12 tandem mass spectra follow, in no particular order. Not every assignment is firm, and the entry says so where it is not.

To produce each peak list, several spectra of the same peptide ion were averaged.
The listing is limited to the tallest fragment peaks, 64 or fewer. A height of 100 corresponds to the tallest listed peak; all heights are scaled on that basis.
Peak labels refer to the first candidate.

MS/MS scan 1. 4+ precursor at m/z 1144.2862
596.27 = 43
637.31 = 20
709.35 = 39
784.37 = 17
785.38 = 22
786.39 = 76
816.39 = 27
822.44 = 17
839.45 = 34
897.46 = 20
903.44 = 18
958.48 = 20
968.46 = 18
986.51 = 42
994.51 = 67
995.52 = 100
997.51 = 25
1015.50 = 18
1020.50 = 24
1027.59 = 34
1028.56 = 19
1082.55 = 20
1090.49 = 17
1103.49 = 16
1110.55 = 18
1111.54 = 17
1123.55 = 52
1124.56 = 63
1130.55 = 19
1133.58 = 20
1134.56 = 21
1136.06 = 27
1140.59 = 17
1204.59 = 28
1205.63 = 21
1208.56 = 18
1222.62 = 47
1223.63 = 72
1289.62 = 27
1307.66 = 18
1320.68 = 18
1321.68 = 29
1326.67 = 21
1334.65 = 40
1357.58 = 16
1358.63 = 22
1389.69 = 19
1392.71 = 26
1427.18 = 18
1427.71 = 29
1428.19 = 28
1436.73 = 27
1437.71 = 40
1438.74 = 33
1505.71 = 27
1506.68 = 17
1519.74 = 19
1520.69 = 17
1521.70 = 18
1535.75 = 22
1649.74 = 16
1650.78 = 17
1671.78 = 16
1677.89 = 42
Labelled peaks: y10 1205.63, y11 1320.68, y14 1677.89, y14^2 839.45, y18^2 1082.55, y24^2 1334.65, y27^2 1427.18, b7 816.39, b9 986.51, b12 1289.62, b14 1505.71, y26-H2O^2 1389.69, b9-H2O 968.46, b13-H2O 1358.63
Proposed sequence: GRPQYVDGITSDSESEGGAGGFDGAEELDPLFDQAVQFVTEKR (confidence 60%)

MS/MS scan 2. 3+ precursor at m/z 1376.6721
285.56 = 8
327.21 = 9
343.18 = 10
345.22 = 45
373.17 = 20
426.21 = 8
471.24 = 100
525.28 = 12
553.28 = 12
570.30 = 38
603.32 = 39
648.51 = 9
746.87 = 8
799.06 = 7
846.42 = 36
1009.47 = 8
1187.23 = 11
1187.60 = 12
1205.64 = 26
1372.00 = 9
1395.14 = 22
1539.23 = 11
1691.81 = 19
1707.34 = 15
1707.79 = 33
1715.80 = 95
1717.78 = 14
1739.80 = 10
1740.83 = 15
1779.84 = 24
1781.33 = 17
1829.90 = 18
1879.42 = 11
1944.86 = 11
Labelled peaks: y3 345.22, y11 1205.64, y11^2 603.32, y16 1691.81, y16^2 846.42, y20^2 1009.47, y28^2 1395.14, y35^2 1715.80, y36^2 1779.84, b4 471.24, b5 570.30, y11-H2O 1187.60, b5-NH3 553.28, int QVV 327.21
Proposed sequence: GWQVVKPGTVATDTVVNTGAEGGPDAENGDTGQFVRGDAVR (confidence 60%)

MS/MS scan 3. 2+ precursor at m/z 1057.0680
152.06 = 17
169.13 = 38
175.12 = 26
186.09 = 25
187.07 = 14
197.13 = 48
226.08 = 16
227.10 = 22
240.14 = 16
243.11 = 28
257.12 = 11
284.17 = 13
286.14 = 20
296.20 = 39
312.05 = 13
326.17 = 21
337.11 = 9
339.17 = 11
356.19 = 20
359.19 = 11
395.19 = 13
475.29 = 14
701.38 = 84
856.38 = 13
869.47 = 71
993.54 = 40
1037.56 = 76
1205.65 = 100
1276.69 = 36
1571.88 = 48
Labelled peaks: y4 475.29, y6 701.38, y8 869.47, y10 1037.56, y12 1205.65, y13 1276.69, y16 1571.88, b2 186.09, b3 243.11, y3-NH3 359.19, b3-NH3 226.08, int PV-CO 169.13, int GE 187.07, int PV 197.13, int PE 227.10, int APA 240.14, int GEV 286.14, int PVV 296.20, int PEV 326.17, int PAPE 395.19
Proposed sequence: GQGEVAPVVAPAPAPAPEVQTK (confidence 90%)
Monoisotopic mass: 2112.1215 Da
Residues whose order the peaks leave open: G1-Q2, E4-A6, P7-V9, P11-A12, P13-A14, P15-A16, P17-E18, V19-K22

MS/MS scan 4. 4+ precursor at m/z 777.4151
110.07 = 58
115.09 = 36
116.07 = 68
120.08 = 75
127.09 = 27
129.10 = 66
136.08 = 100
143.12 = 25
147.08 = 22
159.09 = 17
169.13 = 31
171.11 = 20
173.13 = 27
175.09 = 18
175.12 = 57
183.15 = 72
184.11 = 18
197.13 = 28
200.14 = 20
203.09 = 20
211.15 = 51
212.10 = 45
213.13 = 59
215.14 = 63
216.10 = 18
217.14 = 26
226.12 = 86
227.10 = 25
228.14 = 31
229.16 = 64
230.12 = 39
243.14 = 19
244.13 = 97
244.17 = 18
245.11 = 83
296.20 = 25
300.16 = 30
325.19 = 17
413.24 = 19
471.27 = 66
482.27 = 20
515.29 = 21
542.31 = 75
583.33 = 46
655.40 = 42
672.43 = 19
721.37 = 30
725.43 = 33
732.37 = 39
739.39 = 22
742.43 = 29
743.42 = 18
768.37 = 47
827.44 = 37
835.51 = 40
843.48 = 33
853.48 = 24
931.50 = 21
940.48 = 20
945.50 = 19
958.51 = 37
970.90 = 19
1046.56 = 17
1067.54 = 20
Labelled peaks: y1 175.12, y4 471.27, y5 542.31, y6 655.40, y7 742.43, y8 843.48, y9 958.51, b9^2 482.27, b14^2 739.39, y8-H2O^2 413.24, y9-H2O 940.48, b9-H2O 945.50, imm. H 110.07, y7 13C 743.42
Proposed sequence: HKAPTDLSLMVLGNMVTNLIN[Deamidated]TSIAPAQR (confidence 80%) / HKAPTDLSLMVLGNMVTN[Deamidated]LINTSIAPAQR (confidence 5%)
Too few site-determining ions to place the modification firmly.
Species: Escherichia coli

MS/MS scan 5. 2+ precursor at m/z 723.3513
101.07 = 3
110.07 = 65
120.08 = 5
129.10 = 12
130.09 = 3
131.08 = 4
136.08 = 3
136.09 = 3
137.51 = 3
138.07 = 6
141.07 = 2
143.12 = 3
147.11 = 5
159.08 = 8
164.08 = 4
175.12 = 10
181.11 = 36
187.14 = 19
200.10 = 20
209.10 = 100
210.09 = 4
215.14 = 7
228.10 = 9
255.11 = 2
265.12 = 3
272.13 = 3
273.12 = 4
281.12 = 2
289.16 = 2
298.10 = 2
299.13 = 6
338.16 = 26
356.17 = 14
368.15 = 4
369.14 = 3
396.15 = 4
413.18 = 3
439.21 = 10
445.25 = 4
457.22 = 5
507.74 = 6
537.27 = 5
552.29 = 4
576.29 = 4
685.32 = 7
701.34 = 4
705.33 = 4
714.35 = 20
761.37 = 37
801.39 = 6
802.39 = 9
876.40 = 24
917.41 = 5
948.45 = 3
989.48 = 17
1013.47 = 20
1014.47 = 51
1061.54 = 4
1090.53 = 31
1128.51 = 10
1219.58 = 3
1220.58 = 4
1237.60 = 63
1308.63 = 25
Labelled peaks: y1 175.12, y2 289.16, y4 445.25, y5 576.29, y7 761.37, y8 876.40, y9 989.48, y10 1090.53, y11 1237.60, y12 1308.63, b2 209.10, b3 356.17, b4 457.22, b6 685.32, y2-NH3 272.13, y11-H2O 1219.58, y11-NH3 1220.58, b3-H2O 338.16, b4-H2O 439.21, b5-H2O 552.29, a2 181.11, precursor-H2O^2 714.35, int TI-CO 187.14, int TI 215.14, imm. Q 101.07, imm. H 110.07, imm. F 120.08
Proposed sequence: HAFTIDGQMGVNR (confidence 99%)
Monoisotopic mass: 1444.6881 Da
Species: Escherichia coli
Residues whose order the peaks leave open: G7-Q8, G10-V11

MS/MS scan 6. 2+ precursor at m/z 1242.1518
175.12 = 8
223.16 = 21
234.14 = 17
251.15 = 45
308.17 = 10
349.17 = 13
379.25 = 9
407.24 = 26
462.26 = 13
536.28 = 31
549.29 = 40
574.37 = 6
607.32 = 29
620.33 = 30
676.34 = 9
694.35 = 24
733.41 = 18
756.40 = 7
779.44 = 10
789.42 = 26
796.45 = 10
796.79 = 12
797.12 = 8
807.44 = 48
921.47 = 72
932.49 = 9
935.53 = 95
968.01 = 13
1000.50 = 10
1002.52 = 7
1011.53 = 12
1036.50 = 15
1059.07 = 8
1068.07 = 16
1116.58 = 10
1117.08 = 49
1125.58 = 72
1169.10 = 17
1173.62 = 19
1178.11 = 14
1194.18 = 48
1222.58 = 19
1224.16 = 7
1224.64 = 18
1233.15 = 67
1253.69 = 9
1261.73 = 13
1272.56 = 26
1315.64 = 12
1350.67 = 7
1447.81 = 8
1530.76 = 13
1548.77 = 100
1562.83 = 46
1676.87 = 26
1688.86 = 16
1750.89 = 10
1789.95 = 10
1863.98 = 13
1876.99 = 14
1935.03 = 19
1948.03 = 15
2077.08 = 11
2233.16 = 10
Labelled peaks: y2 234.14, y3 349.17, y4 462.26, y5 549.29, y6 620.33, y7 733.41, y9 921.47, y10 1036.50, y11 1222.58, y12 1350.67, y14 1548.77, y15 1676.87, y16 1789.95, y17 1876.99, y18 1948.03, y19 2077.08, y21 2233.16, y21^2 1117.08, y22^2 1173.62, b2 251.15, b3 308.17, b4 407.24, b5 536.28, b6 607.32, b7 694.35, b8 807.44, b9 935.53, b12 1261.73, b13 1447.81, b14 1562.83, b16 1750.89, b17 1863.98, b17^2 932.49, b18 1935.03, b18^2 968.01, b19^2 1011.53, b20^2 1068.07, b21^2 1125.58, b22^2 1169.10, y14-H2O 1530.76, b7-H2O 676.34, b8-H2O 789.42, b19-H2O^2 1002.52, b20-H2O^2 1059.07, a2 223.16, a4 379.25, a8 779.44, precursor-H2O^2 1233.15
Proposed sequence: HLGVEASLKPTKWDGMLASLDSK (confidence 99%)
Monoisotopic mass: 2482.2890 Da
Species: Escherichia coli
Residues whose order the peaks leave open: P10-T11, G15-M16

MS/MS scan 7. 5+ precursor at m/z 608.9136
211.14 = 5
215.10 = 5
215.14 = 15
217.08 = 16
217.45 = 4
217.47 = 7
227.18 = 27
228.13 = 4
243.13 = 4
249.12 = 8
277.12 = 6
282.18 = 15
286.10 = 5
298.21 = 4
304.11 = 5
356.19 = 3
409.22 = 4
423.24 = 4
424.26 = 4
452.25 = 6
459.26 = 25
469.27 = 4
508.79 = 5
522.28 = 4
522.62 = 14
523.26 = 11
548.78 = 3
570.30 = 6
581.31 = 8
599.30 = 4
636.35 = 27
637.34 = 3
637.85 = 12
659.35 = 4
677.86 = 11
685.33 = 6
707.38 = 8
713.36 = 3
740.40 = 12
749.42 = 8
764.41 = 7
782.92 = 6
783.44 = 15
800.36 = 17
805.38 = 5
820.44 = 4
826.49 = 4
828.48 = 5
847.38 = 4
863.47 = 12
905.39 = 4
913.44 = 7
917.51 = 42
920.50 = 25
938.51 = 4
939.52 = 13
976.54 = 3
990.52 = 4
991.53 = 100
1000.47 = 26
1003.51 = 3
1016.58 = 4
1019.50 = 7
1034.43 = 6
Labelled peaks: y7 740.40, y9 976.54, y11^2 581.31, y12^2 637.85, b9^2 548.78, b8-H2O 991.53
Proposed sequence: HPIYTHFLSQEAQDVIGQVHPQTAPAR (confidence 60%)

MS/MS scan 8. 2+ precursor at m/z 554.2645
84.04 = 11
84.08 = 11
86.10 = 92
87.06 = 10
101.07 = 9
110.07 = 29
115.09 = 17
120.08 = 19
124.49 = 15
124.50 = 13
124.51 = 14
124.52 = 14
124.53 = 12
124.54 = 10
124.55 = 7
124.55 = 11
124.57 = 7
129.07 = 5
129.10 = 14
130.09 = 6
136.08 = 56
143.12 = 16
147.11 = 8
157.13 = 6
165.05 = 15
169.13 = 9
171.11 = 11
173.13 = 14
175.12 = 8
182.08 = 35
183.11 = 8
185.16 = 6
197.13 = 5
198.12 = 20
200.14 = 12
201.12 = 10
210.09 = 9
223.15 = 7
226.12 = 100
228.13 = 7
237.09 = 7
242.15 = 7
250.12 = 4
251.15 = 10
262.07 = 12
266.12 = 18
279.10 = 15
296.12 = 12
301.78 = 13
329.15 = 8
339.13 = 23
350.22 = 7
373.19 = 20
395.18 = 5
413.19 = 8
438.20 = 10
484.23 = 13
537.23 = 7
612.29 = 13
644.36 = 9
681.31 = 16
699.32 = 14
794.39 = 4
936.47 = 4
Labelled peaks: y1 182.08, y2 296.12, b2 266.12, b3 413.19, b4 484.23, b5 612.29, b6 699.32, y2-NH3 279.10, b3-H2O 395.18, b6-H2O 681.31, b7-H2O 794.39, imm. Q-NH3 84.04, imm. L/I 86.10, imm. N 87.06, imm. Q 101.07, imm. H 110.07, imm. F 120.08, imm. Y 136.08
Proposed sequence: HQFAQSLNY (confidence 99%)
Monoisotopic mass: 1106.5145 Da
Species: Escherichia coli
Residues whose order the peaks leave open: H1-Q2

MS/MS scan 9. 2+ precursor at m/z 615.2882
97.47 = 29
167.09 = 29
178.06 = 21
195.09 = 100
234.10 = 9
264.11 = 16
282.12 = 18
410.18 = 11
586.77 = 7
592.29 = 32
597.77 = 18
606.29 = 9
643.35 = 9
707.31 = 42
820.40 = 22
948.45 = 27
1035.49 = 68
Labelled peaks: y5 592.29, y6 707.31, y7 820.40, y8 948.45, y9 1035.49, y10^2 586.77, b2 195.09, b3 282.12, b4 410.18, b3-H2O 264.11, a2 167.09, precursor-H2O^2 606.29
Proposed sequence: GHSQIN[Deamidated]GC[Carbamidomethyl]TVR (confidence 99%)
Monoisotopic mass: 1228.5619 Da
Species: Escherichia coli
Residues whose order the peaks leave open: G7-R11

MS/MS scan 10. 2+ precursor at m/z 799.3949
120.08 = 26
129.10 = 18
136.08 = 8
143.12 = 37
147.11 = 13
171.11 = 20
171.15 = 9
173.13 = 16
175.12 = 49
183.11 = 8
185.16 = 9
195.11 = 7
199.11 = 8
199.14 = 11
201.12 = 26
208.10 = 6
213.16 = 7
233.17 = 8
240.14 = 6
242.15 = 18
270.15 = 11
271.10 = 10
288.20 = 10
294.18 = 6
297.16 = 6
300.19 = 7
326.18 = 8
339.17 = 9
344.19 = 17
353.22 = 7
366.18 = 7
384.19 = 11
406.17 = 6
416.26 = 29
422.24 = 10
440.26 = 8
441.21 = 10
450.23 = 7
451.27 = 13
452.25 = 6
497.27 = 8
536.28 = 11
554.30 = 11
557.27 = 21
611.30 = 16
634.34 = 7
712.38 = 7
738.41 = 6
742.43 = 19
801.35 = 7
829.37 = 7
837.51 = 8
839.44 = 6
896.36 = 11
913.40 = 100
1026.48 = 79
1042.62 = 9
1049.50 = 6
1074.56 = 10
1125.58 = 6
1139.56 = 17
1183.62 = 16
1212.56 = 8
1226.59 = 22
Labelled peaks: y1 175.12, y2 288.20, y3 451.27, y4 611.30, y7 913.40, y8 1026.48, y9 1139.56, y10 1226.59, b2 171.11, y7-NH3 896.36, b6-H2O 441.21, b7-H2O 554.30, a2 143.12, int SL-CO 173.13, int SL-H2O 183.11, int SL 201.12, imm. Y 136.08
Proposed sequence: GLGGSSLINGMC[Carbamidomethyl]YIR (confidence 99%)
Monoisotopic mass: 1596.7752 Da
Species: Escherichia coli
Residues whose order the peaks leave open: G1-L2, G3-S5, N9-M11

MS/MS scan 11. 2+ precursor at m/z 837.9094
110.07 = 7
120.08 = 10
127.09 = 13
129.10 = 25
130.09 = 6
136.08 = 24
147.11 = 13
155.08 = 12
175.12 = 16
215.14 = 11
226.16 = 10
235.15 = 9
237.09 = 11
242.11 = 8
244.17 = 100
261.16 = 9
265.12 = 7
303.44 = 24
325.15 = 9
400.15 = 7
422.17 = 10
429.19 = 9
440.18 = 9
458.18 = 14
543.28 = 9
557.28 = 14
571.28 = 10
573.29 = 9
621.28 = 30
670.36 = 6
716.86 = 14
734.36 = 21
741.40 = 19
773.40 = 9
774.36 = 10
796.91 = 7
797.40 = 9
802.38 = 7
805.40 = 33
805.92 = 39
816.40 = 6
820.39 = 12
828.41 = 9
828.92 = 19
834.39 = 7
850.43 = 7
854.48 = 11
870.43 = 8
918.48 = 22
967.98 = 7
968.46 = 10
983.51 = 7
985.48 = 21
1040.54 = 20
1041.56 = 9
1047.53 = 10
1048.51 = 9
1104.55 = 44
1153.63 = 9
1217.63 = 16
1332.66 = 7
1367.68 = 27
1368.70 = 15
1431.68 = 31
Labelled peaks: y1 175.12, y5 621.28, y6 734.36, y7 805.40, y8 918.48, y9 1047.53, y10 1104.55, y11 1217.63, y12 1332.66, b2 155.08, b3 242.11, b5 458.18, b6 571.28, b9 870.43, y5-CH4SO 557.28, y6-CH4SO 670.36, y7-CH4SO 741.40, y8-CH4SO 854.48, y10-CH4SO 1040.54, y11-CH4SO 1153.63, b4-H2O 325.15, b5-H2O 440.18, a2 127.09, a6 543.28, precursor-CH4SO^2 805.92, precursor-H2O^2 828.92, y10-CH4SO 13C 1041.56
Proposed sequence: GPSTDLGELALGQNM[Oxidation]R (confidence 99%)
Monoisotopic mass: 1673.8043 Da
Species: Escherichia coli
Residues whose order the peaks leave open: G1-P2, G12-M15

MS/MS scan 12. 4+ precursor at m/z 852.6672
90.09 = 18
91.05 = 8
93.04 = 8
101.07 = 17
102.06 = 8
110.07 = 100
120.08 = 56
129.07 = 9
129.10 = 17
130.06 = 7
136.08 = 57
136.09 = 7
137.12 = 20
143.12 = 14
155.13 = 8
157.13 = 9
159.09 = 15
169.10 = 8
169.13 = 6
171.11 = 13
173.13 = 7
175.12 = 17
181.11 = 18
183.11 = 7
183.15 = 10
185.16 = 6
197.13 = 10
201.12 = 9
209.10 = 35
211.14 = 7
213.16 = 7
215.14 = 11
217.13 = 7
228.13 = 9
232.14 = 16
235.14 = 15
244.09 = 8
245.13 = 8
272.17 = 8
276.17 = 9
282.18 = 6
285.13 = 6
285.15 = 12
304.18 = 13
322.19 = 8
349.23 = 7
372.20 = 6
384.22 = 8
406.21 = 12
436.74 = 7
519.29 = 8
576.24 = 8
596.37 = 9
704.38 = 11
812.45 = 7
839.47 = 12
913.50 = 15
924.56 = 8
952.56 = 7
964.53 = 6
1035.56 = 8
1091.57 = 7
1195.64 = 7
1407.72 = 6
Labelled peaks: y1 175.12, y2 276.17, b2 209.10, b3 322.19, b3-H2O 304.18, a2 181.11, imm. E 102.06, imm. H 110.07, imm. F 120.08
Proposed sequence: HAIVAITEHMC[Carbamidomethyl]DVDELAHFIEKETGRETR (confidence 60%)

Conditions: Sample origin: Escherichia coli. The data were collected using HCD fragmentation.